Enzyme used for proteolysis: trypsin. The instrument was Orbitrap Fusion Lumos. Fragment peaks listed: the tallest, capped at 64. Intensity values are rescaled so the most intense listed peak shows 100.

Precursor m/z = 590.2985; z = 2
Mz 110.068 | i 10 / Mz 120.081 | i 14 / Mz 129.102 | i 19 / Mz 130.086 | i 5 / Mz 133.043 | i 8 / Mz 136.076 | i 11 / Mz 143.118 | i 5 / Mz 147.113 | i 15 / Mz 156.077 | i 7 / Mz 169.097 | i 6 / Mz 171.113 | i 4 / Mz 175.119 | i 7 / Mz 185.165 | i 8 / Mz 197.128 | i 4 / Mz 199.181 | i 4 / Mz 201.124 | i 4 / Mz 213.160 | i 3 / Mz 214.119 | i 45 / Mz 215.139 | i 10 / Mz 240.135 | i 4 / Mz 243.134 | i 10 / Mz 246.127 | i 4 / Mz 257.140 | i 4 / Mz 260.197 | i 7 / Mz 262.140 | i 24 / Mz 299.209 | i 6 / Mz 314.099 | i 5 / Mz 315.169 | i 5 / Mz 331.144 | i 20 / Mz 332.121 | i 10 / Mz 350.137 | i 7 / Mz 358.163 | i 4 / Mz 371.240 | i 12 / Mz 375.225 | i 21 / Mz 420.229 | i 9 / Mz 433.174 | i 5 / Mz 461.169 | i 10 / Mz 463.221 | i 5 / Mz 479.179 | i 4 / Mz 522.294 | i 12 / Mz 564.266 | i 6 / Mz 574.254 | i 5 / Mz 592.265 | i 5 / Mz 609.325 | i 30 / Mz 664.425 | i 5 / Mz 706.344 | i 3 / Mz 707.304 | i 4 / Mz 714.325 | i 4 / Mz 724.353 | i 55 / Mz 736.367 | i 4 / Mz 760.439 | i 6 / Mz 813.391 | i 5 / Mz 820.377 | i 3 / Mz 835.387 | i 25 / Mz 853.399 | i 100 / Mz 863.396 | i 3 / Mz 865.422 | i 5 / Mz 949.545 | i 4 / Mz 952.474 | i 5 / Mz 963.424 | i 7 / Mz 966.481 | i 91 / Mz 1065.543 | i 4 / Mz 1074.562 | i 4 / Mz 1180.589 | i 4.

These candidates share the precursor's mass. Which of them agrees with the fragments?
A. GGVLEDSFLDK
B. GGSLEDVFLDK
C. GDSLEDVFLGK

Answer: A (GGVLEDSFLDK). A count of matched b and y ions gives 10 for A, 7 for B and 1 for C.

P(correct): 0.99
Annotation: 120.081: imm F, 129.102: y1-H2O, 130.086: y1-NH3, 147.113: y1, 185.165: internal VL-CO, 213.160: internal VL, 214.119: b3, 215.139: internal LE-CO, 243.134: internal LE, 262.140: y2, 350.137: internal DSF, 358.163: internal LED, 375.225: y3, 463.221: internal DSFL, 479.179: internal EDSF, 522.294: y4, 609.325: y5, 706.344: y6-H2O, 724.353: y6, 835.387: y7-H2O, 853.399: y7, 966.481: y8, 1065.543: y9